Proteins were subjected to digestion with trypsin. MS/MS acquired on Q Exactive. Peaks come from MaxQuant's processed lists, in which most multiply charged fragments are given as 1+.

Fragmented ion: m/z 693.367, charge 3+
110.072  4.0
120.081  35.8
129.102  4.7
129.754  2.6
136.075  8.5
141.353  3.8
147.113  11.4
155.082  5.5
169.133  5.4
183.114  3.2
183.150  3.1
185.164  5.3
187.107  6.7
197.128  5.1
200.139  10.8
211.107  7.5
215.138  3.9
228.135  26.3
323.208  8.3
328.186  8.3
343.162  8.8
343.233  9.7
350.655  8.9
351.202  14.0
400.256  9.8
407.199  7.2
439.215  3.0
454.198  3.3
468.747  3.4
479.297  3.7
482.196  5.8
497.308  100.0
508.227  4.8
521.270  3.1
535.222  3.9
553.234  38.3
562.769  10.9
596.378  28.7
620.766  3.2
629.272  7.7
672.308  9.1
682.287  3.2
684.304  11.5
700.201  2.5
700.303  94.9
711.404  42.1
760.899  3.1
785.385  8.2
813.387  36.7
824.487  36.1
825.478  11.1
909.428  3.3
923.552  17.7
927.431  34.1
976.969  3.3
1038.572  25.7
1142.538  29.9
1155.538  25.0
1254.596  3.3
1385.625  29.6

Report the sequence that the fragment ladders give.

Charge 3+ and m/z 693.367 put the neutral mass of the precursor at 2077.079 Da.

y series, reading in from the C-terminus, initial value water plus a proton (19.018):
y1 147.113: +128.095 = K
y3 343.233: +196.120 = possibly P + V
y4 400.256: +57.023 = G
y5 497.308: +97.052 = P
y6 596.378: +99.070 = V
y7 711.404: +115.026 = D
y8 824.487: +113.083 = L/I
y9 923.552: +99.065 = V
y10 1038.572: +115.020 = D
What is left from the last y ion to MH+: 1039.51 = a gap that this step does not resolve

b series from the N-terminal end, starting value H+ (1.007):
b 482.196: +481.189 = a gap that this step does not resolve
b 553.234: +71.038 = A
b 700.303: +147.069 = F
b 813.387: +113.084 = L/I
b 927.431: +114.044 = N
b 1155.538: +228.107 = possibly D + L/I, or E + V, or M + P
b 1254.596: +99.058 = V

Between the cleavages of b 927.431 and y 1038.572, by the precursor mass: 113.09 = L/I

These singly charged ions give only part of the sequence: <481.189>AFLNLDVLDVPG<196.120>K. Each L may be isoleucine.

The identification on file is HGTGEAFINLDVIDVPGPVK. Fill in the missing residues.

Gap 481.189 -> HGTGE (481.192)
Gap 196.120 -> PV (196.121)
The peptide's calculated mass is 2077.084 Da.

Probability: 99%
Peak assignments: y1 at 147.113, y3 at 343.233, y4 at 400.256, y5 at 497.308, y6 at 596.378, y7 at 711.404, y8 at 824.487, y9 at 923.552, y10 at 1038.572, b5 at 482.196, b6 at 553.234, b7 at 700.303, b7^2 at 350.655, b8 at 813.387, b8^2 at 407.199, b9 at 927.431, b11 at 1155.538, b12 at 1254.596, y1-18 at 129.102, b6-18 at 535.222, b7-18 at 682.287, b9-18 at 909.428, a7 at 672.308, PG internal at 155.082, VP-28 internal at 169.133, VP internal at 197.128, IN-28 internal at 200.139, IN internal at 228.135, LDV internal at 328.186, NLD internal at 343.162, VPGP internal at 351.202, immonium H at 110.072, immonium F at 120.081